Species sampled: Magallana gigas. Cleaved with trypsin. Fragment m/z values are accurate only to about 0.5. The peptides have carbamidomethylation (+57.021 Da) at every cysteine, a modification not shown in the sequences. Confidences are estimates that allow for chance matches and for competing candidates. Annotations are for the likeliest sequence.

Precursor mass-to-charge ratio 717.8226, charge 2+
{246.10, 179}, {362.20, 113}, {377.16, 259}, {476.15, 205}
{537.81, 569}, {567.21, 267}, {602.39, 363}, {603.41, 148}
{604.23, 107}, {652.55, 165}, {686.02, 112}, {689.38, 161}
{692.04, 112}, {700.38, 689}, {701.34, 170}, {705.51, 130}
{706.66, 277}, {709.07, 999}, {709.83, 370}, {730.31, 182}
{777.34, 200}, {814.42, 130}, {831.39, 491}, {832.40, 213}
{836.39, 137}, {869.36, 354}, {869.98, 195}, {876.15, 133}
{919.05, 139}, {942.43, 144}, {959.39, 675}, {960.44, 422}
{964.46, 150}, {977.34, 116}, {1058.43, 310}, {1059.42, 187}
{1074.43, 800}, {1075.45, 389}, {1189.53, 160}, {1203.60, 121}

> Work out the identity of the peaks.
ion	m/z
b2	246.10
b3	377.16
b4	476.15
y4	567.21
b5	604.23
y10(2+)	652.55
prec-18(2+)	709.07
y5	730.31
y6-17	814.42
y6	831.39
y6 M+1	832.40
y7-17	942.43
y7	959.39
y7 M+1	960.44
y8	1058.43
y8 M+1	1059.42
y9	1189.53

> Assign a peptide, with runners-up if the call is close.
  MNMVQTYEQYK, confident

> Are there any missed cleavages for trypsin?
Count: 0.

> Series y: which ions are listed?
y4, y5, y6, y7, y8, y9 and y10.

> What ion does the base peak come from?
Assignment for m/z 709.07: prec-18(2+), i.e. the whole peptide after loss of water.

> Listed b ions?
b2, b3, b4 and b5.